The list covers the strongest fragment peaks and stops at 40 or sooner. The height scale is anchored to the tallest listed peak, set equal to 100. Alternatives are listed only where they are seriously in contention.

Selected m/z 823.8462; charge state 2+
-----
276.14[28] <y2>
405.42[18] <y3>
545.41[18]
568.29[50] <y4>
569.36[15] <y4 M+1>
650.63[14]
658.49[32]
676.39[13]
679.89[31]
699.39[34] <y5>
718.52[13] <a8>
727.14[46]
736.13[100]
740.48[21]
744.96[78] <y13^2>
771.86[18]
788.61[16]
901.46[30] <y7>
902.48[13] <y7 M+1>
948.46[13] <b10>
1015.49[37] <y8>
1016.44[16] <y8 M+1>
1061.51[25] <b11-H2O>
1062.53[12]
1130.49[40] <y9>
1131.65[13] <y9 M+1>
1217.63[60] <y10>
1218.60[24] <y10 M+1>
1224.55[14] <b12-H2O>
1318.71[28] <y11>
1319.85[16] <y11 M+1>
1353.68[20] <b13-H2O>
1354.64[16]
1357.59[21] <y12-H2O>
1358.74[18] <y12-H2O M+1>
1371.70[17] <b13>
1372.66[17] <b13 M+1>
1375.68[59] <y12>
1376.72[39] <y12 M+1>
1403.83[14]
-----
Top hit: SALGTSDNSDMYEKE [0.99]
Modifications: none; Formula: C66H103N17O30S; Calculated monoisotopic mass: 1645.6777 Da; Error: +0.1 ppm; Source protein: GYF domain-containing protein mpd2 (mpd2, O36025); Residues: 539-553; Species: Schizosaccharomyces pombe; Neutral mass: 1645.678 Da; Residues the ladder does not order: S1-A2, S9-D10, K14-E15

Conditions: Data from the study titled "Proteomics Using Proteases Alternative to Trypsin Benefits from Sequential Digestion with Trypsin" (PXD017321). organism=Schizosaccharomyces pombe OY26. Conditions of this sample: strain: oy26; material: whole cell lysate; extract: in-gel digest with GluC. Proteolysis was carried out with Glu-C. The instrument was LTQ Orbitrap Elite, and the fragmentation method was CID. Fragment masses are of low resolution, good to about 0.5 m/z.